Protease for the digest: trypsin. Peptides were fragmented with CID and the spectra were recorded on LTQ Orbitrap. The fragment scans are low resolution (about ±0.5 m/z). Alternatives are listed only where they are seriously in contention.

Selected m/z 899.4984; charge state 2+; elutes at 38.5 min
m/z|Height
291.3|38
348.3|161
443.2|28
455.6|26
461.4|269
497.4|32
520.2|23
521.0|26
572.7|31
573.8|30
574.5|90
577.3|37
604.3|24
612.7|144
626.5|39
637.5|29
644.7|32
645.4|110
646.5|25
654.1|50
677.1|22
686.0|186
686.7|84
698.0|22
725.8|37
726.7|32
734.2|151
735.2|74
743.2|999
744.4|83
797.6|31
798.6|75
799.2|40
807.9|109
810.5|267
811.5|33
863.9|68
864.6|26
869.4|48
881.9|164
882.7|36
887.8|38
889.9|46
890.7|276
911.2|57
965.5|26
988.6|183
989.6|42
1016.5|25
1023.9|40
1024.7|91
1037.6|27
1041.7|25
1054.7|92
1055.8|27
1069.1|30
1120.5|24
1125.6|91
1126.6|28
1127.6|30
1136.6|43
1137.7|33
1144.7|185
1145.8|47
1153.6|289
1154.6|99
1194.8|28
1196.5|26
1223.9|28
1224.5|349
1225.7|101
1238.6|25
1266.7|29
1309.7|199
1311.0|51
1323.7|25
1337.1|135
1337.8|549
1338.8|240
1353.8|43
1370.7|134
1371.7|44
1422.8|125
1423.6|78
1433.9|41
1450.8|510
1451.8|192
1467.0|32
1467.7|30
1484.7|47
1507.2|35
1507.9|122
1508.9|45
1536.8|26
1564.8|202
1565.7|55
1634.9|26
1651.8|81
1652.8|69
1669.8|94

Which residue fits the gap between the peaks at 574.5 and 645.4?
A residue mass of 71.0, that of alanine (A), matches the observed gap of 70.9.

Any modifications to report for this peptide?
No reportable modification.

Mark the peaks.
291.3 [y3], 348.3 [y4], 461.4 [y5], 574.5 [y6], 645.4 [y7], 744.4 [y8], 988.6 [y10], 1144.7 [y11], 1370.7 [y13], 686.0 [y13++], 1484.7 [y14], 743.2 [y14++], 810.5 [b7], 1153.6 [b10], 1224.5 [b11], 612.7 [b11++], 1337.8 [b12], 1450.8 [b13], 1507.9 [b14], 1564.8 [b15], 1651.8 [b16], 443.2 [y5-H2O], 1127.6 [y11-NH3], 1353.8 [y13-NH3], 1136.6 [b10-NH3], 1634.9 [b16-NH3], 1309.7 [a12], 1422.8 [a13], 1536.8 [a15], 890.7 [p-H2O++], 646.5 [y7 isotope], 811.5 [b7 isotope], 989.6 [y10 isotope], 1137.7 [b10-NH3 isotope], 1145.8 [y11 isotope], 1154.6 [b10 isotope], 1225.7 [b11 isotope], 1338.8 [b12 isotope], 1371.7 [y13 isotope], 1451.8 [b13 isotope], 1508.9 [b14 isotope], 1565.7 [b15 isotope], 1652.8 [b16 isotope]

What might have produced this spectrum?
ALENPERPFVAILGGSK
ID confidence: 0.99

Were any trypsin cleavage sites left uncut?
No site was missed.